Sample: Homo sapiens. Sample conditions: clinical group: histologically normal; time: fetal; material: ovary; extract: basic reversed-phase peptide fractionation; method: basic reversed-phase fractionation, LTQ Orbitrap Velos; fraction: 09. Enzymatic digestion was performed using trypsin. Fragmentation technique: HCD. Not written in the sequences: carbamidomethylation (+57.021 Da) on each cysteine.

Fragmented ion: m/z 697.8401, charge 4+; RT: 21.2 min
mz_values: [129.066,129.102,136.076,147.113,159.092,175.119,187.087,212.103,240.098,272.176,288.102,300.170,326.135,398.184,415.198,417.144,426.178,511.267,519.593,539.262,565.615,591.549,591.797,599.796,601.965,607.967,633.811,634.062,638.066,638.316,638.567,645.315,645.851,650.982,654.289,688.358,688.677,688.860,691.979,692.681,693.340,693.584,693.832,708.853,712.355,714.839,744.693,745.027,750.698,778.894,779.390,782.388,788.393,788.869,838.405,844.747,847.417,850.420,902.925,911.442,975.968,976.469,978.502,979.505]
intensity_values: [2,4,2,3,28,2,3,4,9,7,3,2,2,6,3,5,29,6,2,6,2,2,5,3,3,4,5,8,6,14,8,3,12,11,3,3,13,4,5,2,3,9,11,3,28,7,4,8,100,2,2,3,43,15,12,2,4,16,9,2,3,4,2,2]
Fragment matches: 136.076 imm Y; 159.092 imm W; 175.119 y1; 212.103 a2; 240.098 b2; 272.176 internal WI-CO; 300.170 internal WI; 398.184 a3; 415.198 internal WID; 426.178 b3; 511.267 a4; 519.593 y14+++; 539.262 b4; 591.549 y21++++; 591.797 y21++++ 13C; 599.796 y11++; 607.967 y16+++; 638.066 y22++++; 638.316 y22++++ 13C; 638.567 y22++++ 13C2; 650.982 y17+++; 654.289 b5; 688.677 y18+++; 693.340 prec-H2O++++; 693.584 prec-NH3++++; 693.832 prec-NH3++++ 13C; 712.355 y19+++; 714.839 y13++; 750.698 y20+++; 778.894 y14++; 779.390 y14++ 13C; 788.393 y21+++; 838.405 b7; 847.417 y15++; 850.420 y22+++; 902.925 y16-NH3++; 911.442 y16++; 975.968 y17++; 976.469 y17++ 13C
Likeliest peptide: [-17.0265]-QQWIDAIEQHKTESGYGSESSLRR, firm
Mods: cyclisation to pyroglutamate on the N-terminus
Monoisotopic mass: 2787.3212 Da
Share of listed intensity explained: 80%
Protein match: Ceramide transfer protein (CERT1, Q9Y5P4)
Precursor neutral mass: 2787.331 Da
Order not shown by the fragments: Q1-Q2, T12-E13, S14-R23